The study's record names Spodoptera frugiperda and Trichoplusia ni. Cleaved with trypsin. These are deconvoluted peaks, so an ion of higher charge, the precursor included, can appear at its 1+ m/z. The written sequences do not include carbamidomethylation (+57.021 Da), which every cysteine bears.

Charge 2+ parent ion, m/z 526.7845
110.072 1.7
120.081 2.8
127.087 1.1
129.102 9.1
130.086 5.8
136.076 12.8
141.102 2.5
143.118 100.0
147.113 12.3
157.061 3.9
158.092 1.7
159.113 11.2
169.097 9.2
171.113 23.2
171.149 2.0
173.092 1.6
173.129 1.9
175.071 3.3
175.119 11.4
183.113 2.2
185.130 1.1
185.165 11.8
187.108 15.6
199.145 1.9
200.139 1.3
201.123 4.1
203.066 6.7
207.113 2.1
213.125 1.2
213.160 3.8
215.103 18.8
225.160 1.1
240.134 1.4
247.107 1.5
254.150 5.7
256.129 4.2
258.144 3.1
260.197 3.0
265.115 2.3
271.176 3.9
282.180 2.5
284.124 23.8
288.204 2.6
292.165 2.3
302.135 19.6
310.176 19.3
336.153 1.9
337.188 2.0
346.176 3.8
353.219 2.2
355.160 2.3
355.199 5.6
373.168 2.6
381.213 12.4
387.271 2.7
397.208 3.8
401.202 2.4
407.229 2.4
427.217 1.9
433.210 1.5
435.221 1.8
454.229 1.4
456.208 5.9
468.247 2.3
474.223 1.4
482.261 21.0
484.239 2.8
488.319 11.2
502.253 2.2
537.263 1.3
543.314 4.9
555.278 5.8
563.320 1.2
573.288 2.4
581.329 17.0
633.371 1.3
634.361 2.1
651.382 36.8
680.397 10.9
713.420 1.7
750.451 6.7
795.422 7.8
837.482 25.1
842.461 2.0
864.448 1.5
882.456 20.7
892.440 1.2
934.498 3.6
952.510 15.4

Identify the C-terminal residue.
K, lysine.

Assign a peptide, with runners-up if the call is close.
* GLSDVVTAYK, probability 99%

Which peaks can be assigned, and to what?
y1-H2O at 129.102; y1-NH3 at 130.086; imm. Y at 136.076; a2 at 143.118; y1 at 147.113; b2 at 171.113; VV-CO internal at 171.149; TA internal at 173.092; LS-CO internal at 173.129; SD-CO internal at 175.071; LS-H2O internal at 183.113; DV-CO internal at 187.108; VV internal at 199.145; LS internal at 201.123; SD internal at 203.066; DV internal at 215.103; b3-H2O at 240.134; b3 at 258.144; SDV-H2O internal at 284.124; y2-H2O at 292.165; SDV internal at 302.135; y2 at 310.176; TAY internal at 336.153; b4-H2O at 355.160; b4 at 373.168; y3 at 381.213; SDVV internal at 401.202; VTAY internal at 435.221; b5-H2O at 454.229; y4 at 482.261; y5-H2O at 563.320; y5 at 581.329; y6 at 680.397; y7 at 795.422; y8-H2O at 864.448; y8 at 882.456